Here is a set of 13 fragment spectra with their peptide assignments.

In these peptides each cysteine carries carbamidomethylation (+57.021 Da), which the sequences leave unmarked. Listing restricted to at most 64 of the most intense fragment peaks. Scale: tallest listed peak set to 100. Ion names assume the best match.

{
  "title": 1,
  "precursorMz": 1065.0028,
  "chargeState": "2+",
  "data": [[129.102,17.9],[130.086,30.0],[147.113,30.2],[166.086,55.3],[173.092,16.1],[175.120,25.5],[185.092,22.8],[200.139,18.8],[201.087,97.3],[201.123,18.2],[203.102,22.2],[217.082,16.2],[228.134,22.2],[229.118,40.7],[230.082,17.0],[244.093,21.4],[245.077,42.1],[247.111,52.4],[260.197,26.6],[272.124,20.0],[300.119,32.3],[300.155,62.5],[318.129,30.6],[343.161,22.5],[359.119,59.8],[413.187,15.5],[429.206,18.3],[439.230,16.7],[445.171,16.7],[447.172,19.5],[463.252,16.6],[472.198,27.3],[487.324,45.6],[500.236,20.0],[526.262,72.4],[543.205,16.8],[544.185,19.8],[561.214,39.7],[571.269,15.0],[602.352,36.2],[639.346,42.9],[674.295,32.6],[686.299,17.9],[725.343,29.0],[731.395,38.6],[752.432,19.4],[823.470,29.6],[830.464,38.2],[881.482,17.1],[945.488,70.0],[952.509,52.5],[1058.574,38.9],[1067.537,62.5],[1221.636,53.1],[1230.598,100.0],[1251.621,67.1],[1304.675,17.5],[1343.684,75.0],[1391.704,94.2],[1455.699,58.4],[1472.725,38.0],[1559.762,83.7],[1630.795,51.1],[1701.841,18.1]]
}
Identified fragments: y1 +K = 147.113, y2 +L = 260.197, y4 +NL = 487.324, y5 +D = 602.352, y6 +E = 731.395, y7 +V = 830.464, y8 +D = 945.488, y9 +I = 1058.574, y10 +Y = 1221.636, y12 +SM(+15.99) = 1455.699, b2 +TT = 203.102, b3 +D = 318.129, b4 +E = 447.172, b5 +N = 561.214, b6 +I = 674.295, y1-18 = 129.102, y1-17 = 130.086, y11-64 = 1304.675, y12-64 = 1391.704, b2-18 = 185.092, b3-18 = 300.119, b5-18 = 543.205, b5-17 = 544.185, int. DNL = 343.161, int. DEN = 359.119, int. DENI = 472.198
Proposed peptide: TTDENISM(+15.99)YIDVEDNLLK - confident, 99%

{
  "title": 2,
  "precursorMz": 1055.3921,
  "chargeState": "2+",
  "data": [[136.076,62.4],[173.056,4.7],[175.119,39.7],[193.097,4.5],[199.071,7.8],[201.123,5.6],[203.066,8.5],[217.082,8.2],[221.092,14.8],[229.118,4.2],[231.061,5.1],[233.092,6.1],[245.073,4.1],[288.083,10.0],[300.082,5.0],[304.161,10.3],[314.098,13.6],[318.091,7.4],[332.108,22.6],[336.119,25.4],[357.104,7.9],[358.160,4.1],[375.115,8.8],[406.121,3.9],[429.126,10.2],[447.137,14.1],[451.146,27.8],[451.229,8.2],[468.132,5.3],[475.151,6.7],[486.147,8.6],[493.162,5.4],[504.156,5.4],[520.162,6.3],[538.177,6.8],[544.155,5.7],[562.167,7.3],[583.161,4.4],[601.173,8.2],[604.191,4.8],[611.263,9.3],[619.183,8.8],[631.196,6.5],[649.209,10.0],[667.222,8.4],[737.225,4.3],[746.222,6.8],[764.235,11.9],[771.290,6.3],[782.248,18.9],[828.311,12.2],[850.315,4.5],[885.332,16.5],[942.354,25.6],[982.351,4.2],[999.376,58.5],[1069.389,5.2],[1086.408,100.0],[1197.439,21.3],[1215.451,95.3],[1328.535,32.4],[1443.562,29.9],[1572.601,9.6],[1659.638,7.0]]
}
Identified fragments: y1 +R = 175.119, y2 +E = 304.161, y3 +F = 451.229, y4 +C = 611.263, y5 +C = 771.290, y6 +G = 828.311, y7 +G = 885.332, y8 +G = 942.354, y9 +G = 999.376, y10 +S = 1086.408, y11 +E = 1215.451, y12 +I = 1328.535, y13 +D = 1443.562, y14 +E = 1572.601, y15 +S = 1659.638, b2 +YG = 221.092, b3 +D = 336.119, b4 +D = 451.146, b5 +S = 538.177, b6 +E = 667.222, b7 +D = 782.248, y9-17 = 982.351, y10-17 = 1069.389, y11-18 = 1197.439, b5-18 = 520.162, b6-18 = 649.209, b7-18 = 764.235, a2 = 193.097, int. GD = 173.056, int. SE-18 = 199.071, int. DI-28 = 201.123, int. DS = 203.066, int. SE = 217.082, int. DI = 229.118, int. DD = 231.061, int. ED = 245.073, int. GDD = 288.083, int. DDS-18 = 300.082, int. DSE-18 = 314.098, int. DDS = 318.091, int. DSE = 332.108, int. EDI = 358.160, int. GDDS = 375.115, int. DDSE = 447.137, int. CCF = 468.132, imm. Y = 136.076
Proposed peptide: YGDDSEDIESGGGGCCFER - confident, 99%

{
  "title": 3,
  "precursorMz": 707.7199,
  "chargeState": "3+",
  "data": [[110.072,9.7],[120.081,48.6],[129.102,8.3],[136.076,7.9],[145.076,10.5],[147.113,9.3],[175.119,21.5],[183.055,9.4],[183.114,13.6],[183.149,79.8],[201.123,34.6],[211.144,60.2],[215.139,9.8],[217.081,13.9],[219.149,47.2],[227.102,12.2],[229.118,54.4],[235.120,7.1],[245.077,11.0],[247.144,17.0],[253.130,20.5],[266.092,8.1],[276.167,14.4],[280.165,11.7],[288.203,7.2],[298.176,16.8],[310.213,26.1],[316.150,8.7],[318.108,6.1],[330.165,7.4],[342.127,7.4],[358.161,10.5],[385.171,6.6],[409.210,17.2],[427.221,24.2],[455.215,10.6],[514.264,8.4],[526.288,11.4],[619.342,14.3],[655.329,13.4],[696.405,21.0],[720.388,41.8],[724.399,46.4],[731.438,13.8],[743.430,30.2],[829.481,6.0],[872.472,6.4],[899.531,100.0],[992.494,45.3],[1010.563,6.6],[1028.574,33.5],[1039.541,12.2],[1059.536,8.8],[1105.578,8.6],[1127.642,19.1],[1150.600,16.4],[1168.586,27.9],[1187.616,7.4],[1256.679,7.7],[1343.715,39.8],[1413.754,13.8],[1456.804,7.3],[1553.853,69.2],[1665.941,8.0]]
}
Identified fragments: y1 +R = 175.119, y6 = 731.438, y8 +PA = 899.531, y9 +E = 1028.574, y10 +V = 1127.642, y11 +E = 1256.679, y12 +S = 1343.715, y13 +L = 1456.804, y14 +P = 1553.853, b2 +LD = 229.118, b3 +E = 358.161, b4 +P = 455.215, y9-18 = 1010.563, y13-17^2 = 720.388, a2 = 201.123, a3 = 330.165, a4 = 427.221, int. PLS-18 = 280.165, int. PLS = 298.176, int. SEV = 316.150, int. DEP = 342.127, int. EPAS = 385.171, int. PLSEV = 526.288, int. PLSEVE = 655.329
Proposed peptide: LDEPIPLSEVEPASEIVKR - confident, 99%

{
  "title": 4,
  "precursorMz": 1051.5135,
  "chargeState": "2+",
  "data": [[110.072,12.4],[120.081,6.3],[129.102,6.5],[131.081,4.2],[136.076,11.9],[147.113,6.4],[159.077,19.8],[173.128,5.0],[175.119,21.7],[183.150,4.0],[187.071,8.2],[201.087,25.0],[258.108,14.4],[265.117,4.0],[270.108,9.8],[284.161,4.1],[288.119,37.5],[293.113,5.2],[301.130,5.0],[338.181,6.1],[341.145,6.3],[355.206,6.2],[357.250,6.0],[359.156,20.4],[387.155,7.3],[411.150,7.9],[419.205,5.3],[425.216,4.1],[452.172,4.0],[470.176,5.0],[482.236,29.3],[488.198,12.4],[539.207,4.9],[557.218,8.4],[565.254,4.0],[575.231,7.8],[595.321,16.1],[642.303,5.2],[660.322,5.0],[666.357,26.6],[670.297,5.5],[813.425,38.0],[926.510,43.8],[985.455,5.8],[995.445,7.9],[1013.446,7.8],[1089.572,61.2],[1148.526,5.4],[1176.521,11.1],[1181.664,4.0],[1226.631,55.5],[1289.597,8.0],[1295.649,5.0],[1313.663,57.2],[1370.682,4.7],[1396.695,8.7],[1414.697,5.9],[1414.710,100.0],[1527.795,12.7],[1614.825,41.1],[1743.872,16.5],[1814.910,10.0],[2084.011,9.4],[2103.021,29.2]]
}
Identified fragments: y1 +R = 175.119, y2 +Y = 338.181, y3 +S = 425.216, y4 +G = 482.236, y5 +L = 595.321, y6 +A = 666.357, y7 +F = 813.425, y8 +L = 926.510, y9 +Y = 1089.572, y10 +H = 1226.631, y11 +S = 1313.663, y12 +T = 1414.710, y13 +I = 1527.795, y14 +S = 1614.825, y15 +E = 1743.872, y16 +A = 1814.910, b2 +TG = 159.077, b3 +E = 288.119, b4 +A = 359.156, b5 +E = 488.198, b6 +S = 575.231, b10 = 1013.446, b11 +Y = 1176.521, b12 +L = 1289.597, y11-18 = 1295.649, y12-18 = 1396.695, b3-18 = 270.108, b4-18 = 341.145, b6-18 = 557.218, b10-18 = 995.445, a2 = 131.081, a10 = 985.455, a11 = 1148.526, int. GE = 187.071, int. EA = 201.087, int. GEA = 258.108, int. HY = 301.130, int. GEAE = 387.155, imm. H = 110.072, imm. F = 120.081, imm. Y = 136.076
Proposed peptide: TGEAESITSHYLFALGSYR - confident, 99%

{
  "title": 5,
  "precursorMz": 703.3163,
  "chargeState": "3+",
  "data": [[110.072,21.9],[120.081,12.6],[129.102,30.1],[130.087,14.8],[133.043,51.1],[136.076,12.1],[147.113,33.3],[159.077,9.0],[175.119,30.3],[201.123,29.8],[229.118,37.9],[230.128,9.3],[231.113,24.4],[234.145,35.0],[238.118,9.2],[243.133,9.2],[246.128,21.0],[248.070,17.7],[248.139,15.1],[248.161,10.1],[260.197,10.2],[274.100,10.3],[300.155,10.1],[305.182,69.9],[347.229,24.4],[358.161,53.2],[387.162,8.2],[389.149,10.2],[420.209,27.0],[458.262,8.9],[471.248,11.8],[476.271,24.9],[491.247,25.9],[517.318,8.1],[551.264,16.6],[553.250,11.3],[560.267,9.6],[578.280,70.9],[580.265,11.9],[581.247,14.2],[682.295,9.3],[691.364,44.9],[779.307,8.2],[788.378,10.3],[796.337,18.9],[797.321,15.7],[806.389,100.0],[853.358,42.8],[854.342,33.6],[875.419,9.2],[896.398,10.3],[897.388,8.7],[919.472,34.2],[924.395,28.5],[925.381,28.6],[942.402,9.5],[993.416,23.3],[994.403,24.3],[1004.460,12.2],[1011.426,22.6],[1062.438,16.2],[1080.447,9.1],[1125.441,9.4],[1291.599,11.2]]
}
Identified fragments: y1 +K = 147.113, y2 +T = 248.161, y3 +G = 305.182, y4 +D = 420.209, y5 +A = 491.247, y5^2 = 246.128, y6 +S = 578.280, y7 +I = 691.364, y8 +D = 806.389, y9 +I = 919.472, b9 = 942.402, y1-18 = 129.102, y1-17 = 130.087, y6-18 = 560.267, y8-18 = 788.378, b3-17 = 387.162, b5-18 = 580.265, b5-17 = 581.247, b6-17 = 682.295, b7-18 = 796.337, b7-17 = 797.321, b8-18 = 853.358, b8-17 = 854.342, b9-18 = 924.395, b9-17 = 925.381, b10-18 = 1011.426, a2 = 248.139, int. AS = 159.077, int. IS = 201.123, int. ID = 229.118, int. SC = 248.070, int. TDG = 274.100, int. CID = 389.149, imm. H = 110.072, imm. F = 120.081, imm. C(cam) = 133.043
Proposed peptide: QFQGHTDGASCIDISADGTK - confident, 99%

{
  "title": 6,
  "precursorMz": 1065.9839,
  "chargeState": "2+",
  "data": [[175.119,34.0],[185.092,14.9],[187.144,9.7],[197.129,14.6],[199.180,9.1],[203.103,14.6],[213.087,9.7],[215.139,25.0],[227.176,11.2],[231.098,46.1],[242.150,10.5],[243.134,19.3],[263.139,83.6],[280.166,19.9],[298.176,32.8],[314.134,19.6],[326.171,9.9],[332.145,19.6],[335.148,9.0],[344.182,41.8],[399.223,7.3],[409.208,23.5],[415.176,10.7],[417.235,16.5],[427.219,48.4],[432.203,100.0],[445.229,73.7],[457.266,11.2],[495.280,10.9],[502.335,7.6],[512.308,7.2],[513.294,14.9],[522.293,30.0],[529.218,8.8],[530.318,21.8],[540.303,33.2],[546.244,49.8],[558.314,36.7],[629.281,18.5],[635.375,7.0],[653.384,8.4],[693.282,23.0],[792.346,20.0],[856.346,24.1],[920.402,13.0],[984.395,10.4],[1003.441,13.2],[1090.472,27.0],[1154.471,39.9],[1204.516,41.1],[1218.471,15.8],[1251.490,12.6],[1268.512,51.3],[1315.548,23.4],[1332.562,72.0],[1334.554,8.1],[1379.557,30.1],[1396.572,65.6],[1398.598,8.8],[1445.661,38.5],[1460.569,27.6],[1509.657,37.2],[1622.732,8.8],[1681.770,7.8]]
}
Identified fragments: y1 +R = 175.119, y2 +C = 335.148, y3 +P = 432.203, y4 +N = 546.244, y5 +M(+15.99) = 693.282, y6 +Y = 856.346, y7 +Q = 984.395, y9 +SM(+15.99) = 1218.471, y11 +QN = 1460.569, b2 +LT = 215.139, b4 +TE = 445.229, b5 +L = 558.314, y3-17 = 415.176, y4-17 = 529.218, y5-64 = 629.281, y6-64 = 792.346, y7-64 = 920.402, y9-64 = 1154.471, y10-64 = 1268.512, y11-64 = 1396.572, y12-64 = 1509.657, y13-64 = 1622.732, b2-18 = 197.129, b3-18 = 298.176, b4-18 = 427.219, b5-18 = 540.303, b6-18 = 653.384, b14-18 = 1681.770, a2 = 187.144, a4 = 417.235, a5 = 530.318, int. TT-18 = 185.092, int. LI-28 = 199.180, int. TT = 203.103, int. TE-18 = 213.087, int. LI = 227.176, int. TE = 231.098, int. IQ = 242.150, int. EL = 243.134, int. TTE-18 = 314.134, int. TEL-18 = 326.171, int. TTE = 332.145, int. TEL = 344.182, int. TELI = 457.266
Proposed peptide: LTTELIQNSM(+15.99)QYM(+15.99)NPCR - confident, 99%

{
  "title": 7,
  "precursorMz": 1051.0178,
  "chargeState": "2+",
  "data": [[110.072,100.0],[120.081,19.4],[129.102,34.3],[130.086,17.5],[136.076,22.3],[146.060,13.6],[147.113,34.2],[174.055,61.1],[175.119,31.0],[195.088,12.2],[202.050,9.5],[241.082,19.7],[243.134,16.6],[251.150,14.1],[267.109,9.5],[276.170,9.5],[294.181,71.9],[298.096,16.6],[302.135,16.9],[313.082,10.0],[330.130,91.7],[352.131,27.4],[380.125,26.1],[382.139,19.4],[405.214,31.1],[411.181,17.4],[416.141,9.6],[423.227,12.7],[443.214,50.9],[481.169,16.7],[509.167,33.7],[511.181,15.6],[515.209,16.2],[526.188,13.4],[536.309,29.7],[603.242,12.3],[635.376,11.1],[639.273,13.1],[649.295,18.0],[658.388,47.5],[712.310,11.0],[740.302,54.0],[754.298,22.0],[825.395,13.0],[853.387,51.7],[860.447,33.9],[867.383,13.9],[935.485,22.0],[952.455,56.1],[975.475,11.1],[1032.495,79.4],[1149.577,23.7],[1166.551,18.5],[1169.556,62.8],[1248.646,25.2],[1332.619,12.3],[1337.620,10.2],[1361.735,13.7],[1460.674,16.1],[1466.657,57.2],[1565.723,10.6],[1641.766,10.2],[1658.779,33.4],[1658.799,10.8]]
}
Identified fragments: y1 +K = 147.113, y2 +F = 294.181, y3 +E = 423.227, y4 +L = 536.309, y5 +V = 635.376, y8 +GNE = 935.485, y10 +VD = 1149.577, y11 +V = 1248.646, y12 +L = 1361.735, b3 +(+42.01)-TDA = 330.130, b4 +L = 443.214, b5 +C = 603.242, b6 +H = 740.302, b7 +L = 853.387, b8 +V = 952.455, b10 +VD = 1166.551, b12 +GN = 1337.620, b13 +E = 1466.657, b14 +V = 1565.723, y1-18 = 129.102, y1-17 = 130.086, y2-18 = 276.170, y3-18 = 405.214, y7-18 = 860.447, y9-18 = 1032.495, b2-18 = 241.082, a3 = 302.135, a6 = 712.310, a7 = 825.395, int. LE = 243.134, int. HL = 251.150, int. CH = 298.096, int. LCH = 411.181, int. DGNE = 416.141, imm. H = 110.072, imm. F = 120.081
Proposed peptide: (+42.01)-TDALCHLVVDGNEVLEFK - confident, 99%

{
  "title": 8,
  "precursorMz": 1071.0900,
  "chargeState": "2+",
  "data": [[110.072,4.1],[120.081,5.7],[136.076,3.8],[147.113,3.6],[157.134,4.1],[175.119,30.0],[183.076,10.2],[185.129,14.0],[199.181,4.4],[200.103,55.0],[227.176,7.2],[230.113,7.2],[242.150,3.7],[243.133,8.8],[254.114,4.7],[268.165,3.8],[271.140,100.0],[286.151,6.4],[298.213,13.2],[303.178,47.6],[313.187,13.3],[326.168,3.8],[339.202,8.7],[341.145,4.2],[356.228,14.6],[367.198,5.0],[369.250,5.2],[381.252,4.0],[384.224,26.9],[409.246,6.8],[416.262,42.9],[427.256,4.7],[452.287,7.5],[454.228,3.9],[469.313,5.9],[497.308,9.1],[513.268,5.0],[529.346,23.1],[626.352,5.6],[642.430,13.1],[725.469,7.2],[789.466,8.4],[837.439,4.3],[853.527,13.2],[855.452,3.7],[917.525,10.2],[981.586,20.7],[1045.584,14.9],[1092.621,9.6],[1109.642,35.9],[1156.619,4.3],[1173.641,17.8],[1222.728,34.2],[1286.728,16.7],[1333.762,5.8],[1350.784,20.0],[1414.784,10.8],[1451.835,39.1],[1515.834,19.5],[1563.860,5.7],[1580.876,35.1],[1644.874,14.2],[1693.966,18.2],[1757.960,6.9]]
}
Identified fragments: y1 +R = 175.119, y2 +Q = 303.178, y3 +I = 416.262, y4 +L = 529.346, y5 +L = 642.430, y6 +M(+15.99) = 789.466, y7 +Q = 917.525, y8 +Q = 1045.584, y9 +Q = 1173.641, y10 +L = 1286.728, y11 +Q = 1414.784, y12 +T = 1515.834, y13 +E = 1644.874, y14 +L = 1757.960, b2 +AQ = 200.103, b3 +A = 271.140, b4 +L = 384.224, b5 +L = 497.308, b6 +E = 626.352, b8 +TQ = 855.452, y2-17 = 286.151, y6-64 = 725.469, y7-64 = 853.527, y8-64 = 981.586, y9-64 = 1109.642, y9-17 = 1156.619, y10-64 = 1222.728, y11-64 = 1350.784, y12-64 = 1451.835, y13-64 = 1580.876, y14-64 = 1693.966, b2-17 = 183.076, b3-17 = 254.114, b4-17 = 367.198, a4 = 356.228, a5 = 469.313, int. AL-28 = 157.134, int. AL = 185.129, int. LL-28 = 199.181, int. LL = 227.176, int. TQ = 230.113, int. QL = 242.150, int. LE = 243.133, int. ALL = 298.213, int. QAL = 313.187, int. ALLE = 427.256
Proposed peptide: AQALLETQLQQQM(+15.99)LLIQR - confident, 99%

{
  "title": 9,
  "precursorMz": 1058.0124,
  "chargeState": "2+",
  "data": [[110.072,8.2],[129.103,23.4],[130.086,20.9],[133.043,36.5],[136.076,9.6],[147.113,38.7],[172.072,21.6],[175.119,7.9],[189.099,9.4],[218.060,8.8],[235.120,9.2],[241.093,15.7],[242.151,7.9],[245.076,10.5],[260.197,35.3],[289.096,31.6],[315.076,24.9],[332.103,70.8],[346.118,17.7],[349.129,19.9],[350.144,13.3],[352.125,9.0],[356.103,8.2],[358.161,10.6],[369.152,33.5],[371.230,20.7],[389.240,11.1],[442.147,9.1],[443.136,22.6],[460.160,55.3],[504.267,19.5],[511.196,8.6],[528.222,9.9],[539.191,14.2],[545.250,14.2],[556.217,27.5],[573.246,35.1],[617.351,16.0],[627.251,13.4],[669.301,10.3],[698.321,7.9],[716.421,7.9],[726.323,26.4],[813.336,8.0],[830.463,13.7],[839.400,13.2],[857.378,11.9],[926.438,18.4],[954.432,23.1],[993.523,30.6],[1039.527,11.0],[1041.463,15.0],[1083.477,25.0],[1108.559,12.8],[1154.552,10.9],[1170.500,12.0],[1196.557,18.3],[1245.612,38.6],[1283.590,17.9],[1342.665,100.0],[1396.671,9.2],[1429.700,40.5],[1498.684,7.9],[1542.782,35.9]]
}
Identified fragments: y1 +K = 147.113, y2 +I = 260.197, y3 +E = 389.240, y4 +D = 504.267, y5 +L = 617.351, y6 +V = 716.421, y7 +N = 830.463, y8 +Y = 993.523, y9 +D = 1108.559, y10 +H = 1245.612, y11 +P = 1342.665, y12 +S = 1429.700, y13 +L = 1542.782, b2 +NG = 172.072, b3 +C = 332.103, b4 +Q = 460.160, b5 +I = 573.246, b13 = 1498.684, y1-18 = 129.103, y1-17 = 130.086, y3-18 = 371.230, b3-17 = 315.076, b4-18 = 442.147, b4-17 = 443.136, b5-17 = 556.217, b6-17 = 669.301, a5 = 545.250, int. GC = 218.060, int. PH = 235.120, int. QI = 242.151, int. DE = 245.076, int. CQ = 289.096, int. GCQ = 346.118, int. PHD = 350.144, int. LDE = 358.161, int. PHDYN = 627.251, int. PHDYNV = 726.323, imm. H = 110.072, imm. C(cam) = 133.043, imm. Y = 136.076
Proposed peptide: NGCQILSPHDYNVLDEIK - confident, 99%

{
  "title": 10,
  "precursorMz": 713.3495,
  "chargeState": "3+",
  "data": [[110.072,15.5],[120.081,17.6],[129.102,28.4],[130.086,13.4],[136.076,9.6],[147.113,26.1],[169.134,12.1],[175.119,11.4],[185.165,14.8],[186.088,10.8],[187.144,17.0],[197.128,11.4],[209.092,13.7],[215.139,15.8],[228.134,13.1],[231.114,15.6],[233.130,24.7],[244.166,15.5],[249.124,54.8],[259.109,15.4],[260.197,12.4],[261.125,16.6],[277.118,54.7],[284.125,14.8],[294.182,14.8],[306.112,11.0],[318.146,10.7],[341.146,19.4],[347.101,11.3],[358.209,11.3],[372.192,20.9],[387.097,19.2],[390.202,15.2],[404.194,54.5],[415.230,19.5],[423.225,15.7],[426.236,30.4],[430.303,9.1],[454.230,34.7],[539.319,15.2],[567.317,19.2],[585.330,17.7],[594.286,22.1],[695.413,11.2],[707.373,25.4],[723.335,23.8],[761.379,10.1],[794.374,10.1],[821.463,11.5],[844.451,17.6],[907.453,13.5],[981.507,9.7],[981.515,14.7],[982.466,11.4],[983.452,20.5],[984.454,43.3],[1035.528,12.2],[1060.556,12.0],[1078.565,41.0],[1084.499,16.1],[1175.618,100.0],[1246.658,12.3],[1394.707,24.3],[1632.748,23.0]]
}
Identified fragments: y1 +K = 147.113, y3 +PN = 358.209, y4 +G = 415.230, y9 = 844.451, y10 +H = 981.507, y11 +P = 1078.565, y12 +P = 1175.618, y13 +A = 1246.658, b2 +EF = 277.118, b3 +L = 390.202, y1-18 = 129.102, y1-17 = 130.086, y11-18 = 1060.556, y16-17 = 1632.748, b2-18 = 259.109, b3-18 = 372.192, a2 = 249.124, int. VQ = 228.134, int. DAP = 284.125, int. CDA = 347.101, imm. H = 110.072, imm. F = 120.081
Proposed peptide: EFLVQCDAPPHSATGLGPNK - confident, 99%

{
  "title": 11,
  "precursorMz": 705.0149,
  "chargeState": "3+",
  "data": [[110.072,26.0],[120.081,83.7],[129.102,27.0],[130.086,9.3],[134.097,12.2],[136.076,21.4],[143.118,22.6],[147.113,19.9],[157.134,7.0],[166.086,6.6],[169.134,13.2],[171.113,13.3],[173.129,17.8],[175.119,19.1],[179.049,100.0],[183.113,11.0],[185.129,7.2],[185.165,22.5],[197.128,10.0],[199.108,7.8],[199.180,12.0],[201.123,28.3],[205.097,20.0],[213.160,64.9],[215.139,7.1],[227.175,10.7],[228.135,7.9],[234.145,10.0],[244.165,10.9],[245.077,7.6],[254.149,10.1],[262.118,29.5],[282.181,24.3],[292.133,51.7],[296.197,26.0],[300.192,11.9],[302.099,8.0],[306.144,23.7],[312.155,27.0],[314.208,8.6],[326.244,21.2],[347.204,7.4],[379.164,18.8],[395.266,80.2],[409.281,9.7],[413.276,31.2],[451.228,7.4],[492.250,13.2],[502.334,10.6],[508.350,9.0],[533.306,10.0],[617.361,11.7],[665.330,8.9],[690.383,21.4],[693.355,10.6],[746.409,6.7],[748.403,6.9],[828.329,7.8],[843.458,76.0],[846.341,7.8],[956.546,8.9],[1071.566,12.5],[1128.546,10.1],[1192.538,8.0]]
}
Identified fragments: y1 +R = 175.119, y4 +TLL = 502.334, y5 +D = 617.361, y6 +E = 746.409, y7 +P = 843.458, y8 +L = 956.546, y9 +D = 1071.566, b2 +DE = 245.077, b7 = 846.341, b7-18 = 828.329
Proposed peptide: DEKDEQTPVDLPEDTLLR - fairly confident, 90%

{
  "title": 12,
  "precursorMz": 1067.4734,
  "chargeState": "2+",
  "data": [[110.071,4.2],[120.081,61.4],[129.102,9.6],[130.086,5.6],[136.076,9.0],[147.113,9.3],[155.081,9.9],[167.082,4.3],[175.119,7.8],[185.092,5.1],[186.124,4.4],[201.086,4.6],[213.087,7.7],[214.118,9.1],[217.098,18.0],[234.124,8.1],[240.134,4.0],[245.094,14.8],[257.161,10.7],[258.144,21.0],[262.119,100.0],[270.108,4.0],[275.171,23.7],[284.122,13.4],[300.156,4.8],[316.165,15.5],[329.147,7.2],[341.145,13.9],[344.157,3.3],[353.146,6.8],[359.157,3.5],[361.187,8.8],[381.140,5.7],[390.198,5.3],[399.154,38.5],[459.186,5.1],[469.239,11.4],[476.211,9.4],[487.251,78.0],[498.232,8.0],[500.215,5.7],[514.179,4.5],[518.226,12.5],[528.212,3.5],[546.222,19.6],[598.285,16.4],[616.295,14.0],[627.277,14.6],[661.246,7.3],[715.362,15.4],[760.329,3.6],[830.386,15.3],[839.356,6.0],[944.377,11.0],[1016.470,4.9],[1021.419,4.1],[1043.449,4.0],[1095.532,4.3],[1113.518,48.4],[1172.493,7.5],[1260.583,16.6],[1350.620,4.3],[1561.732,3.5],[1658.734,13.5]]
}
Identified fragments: y1 +K = 147.113, y2 +Q = 275.171, y3 +D = 390.198, y4 +P = 487.251, y5 +E = 616.295, y6 +V = 715.362, y7 +D = 830.386, y8 +W = 1016.470, y9 +P = 1113.518, y10 +F = 1260.583, y14 = 1658.734, b2 +FN = 262.119, b3 +V = 361.187, b4 +D = 476.211, b9 = 1021.419, y1-18 = 129.102, y1-17 = 130.086, y2-18 = 257.161, y2-17 = 258.144, y4-18 = 469.239, y5-18 = 598.285, b2-17 = 245.094, b3-17 = 344.157, b4-17 = 459.186, a2 = 234.124, int. PG = 155.081, int. DP-28 = 185.092, int. NV-28 = 186.124, int. DP = 213.087, int. NV = 214.118, int. DPG = 270.108, int. PGE = 284.122, int. NVD = 329.147, int. PDQ = 341.145, int. DPGE = 399.154, int. PWDV = 498.232, int. PGEDF = 546.222, int. PWDVE = 627.277, imm. F = 120.081
Proposed peptide: FNVDPGEDFPWDVEPDQK - confident, 99%

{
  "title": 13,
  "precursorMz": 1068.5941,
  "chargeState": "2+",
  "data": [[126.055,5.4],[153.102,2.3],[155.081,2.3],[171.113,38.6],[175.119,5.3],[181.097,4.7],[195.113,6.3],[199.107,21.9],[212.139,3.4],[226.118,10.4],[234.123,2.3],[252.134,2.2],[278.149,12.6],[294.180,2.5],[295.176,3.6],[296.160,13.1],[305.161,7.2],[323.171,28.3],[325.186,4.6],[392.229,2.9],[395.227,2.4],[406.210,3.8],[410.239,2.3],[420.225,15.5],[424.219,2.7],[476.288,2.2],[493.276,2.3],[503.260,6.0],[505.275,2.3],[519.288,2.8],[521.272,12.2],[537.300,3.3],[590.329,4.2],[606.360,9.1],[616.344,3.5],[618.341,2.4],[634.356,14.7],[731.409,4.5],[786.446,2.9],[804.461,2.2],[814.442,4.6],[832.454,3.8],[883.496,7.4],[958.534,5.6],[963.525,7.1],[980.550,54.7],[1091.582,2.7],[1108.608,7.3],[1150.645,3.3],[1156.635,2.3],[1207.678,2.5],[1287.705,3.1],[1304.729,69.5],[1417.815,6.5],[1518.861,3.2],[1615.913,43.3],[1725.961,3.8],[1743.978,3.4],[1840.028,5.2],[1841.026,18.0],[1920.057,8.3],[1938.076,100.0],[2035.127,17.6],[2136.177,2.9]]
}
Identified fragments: y1 +R = 175.119, y7 = 786.446, y8 +P = 883.496, y9 +P = 980.550, y10 +Q = 1108.608, y11 +V = 1207.678, y12 +P = 1304.729, y13 +L = 1417.815, y14 +T = 1518.861, y15 +P = 1615.913, y16 +Q = 1743.978, y17 +P = 1841.026, y18 +P = 1938.076, y19 +P = 2035.127, b2 +TP = 199.107, b3 +P = 296.160, b5 +PQ = 521.272, b8 +PTL = 832.454, b11 +PVQ = 1156.635, y9-17 = 963.525, y10-17 = 1091.582, y12-17 = 1287.705, y16-18 = 1725.961, y18-18 = 1920.057, b2-18 = 181.097, b3-18 = 278.149, b5-18 = 503.260, b8-18 = 814.442, a2 = 171.113, a5 = 493.276, a8 = 804.461, parent = 2136.177, int. PP = 195.113, int. PQ = 226.118, int. PPQ = 323.171, int. PVQ = 325.186, int. PPPN = 406.210, int. PPPQ = 420.225, int. PQPT = 424.219, int. PPPNV = 505.275, int. PVQPP = 519.288, int. PQPTL = 537.300, int. PVQPPP = 616.344, int. PPQPTL = 634.356
Proposed peptide: TPPPQPTLPVQPPPNVSTLR - confident, 98%

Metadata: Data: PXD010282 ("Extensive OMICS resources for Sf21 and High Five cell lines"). The study's record names Spodoptera frugiperda and Trichoplusia ni. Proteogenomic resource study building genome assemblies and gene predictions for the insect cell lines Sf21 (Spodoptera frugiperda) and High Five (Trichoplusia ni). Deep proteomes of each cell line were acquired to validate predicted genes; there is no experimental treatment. The peptides come from proteins digested with trypsin. Note that fragments of known charge are reported as if singly charged.